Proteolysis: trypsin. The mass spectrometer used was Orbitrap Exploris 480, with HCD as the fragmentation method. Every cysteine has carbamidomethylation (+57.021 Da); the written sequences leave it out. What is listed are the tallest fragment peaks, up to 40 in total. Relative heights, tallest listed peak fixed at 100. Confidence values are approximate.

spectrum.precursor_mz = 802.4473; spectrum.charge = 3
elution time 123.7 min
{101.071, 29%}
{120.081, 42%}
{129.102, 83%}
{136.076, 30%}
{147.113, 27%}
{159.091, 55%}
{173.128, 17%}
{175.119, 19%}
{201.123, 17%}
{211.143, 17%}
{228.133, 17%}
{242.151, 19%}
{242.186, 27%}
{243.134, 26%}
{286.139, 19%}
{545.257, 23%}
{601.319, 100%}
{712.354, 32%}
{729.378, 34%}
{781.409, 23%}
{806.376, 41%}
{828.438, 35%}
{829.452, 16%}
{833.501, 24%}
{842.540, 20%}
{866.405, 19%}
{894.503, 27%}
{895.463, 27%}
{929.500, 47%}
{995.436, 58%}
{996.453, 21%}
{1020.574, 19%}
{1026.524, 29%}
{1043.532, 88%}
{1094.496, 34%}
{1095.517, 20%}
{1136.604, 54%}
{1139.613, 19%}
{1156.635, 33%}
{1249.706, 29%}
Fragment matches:
y1 147.113
y5 601.319
y6 729.378
y7 828.438
y8 929.500
y9 1043.532
y10 1156.635
b2 242.186
b7 781.409
b8 894.503
b10 1136.604
b11 1249.706
y1-H2O 129.102
y6-NH3 712.354
y9-NH3 1026.524
y10-NH3 1139.613
internal TV-CO 173.128
internal TV 201.123
internal LN 228.133
internal EI 243.134
immonium Q 101.071
Shortlist:
* IKSPPEEILEILNTVQPDLEK | confident
Calculated monoisotopic mass: 2404.3101 Da | Mass error: +4.1 ppm | Cleavages seen: 11 of 20 | Residues the ladder does not order: I1-K2, S3-E7, L9-E10, P17-E20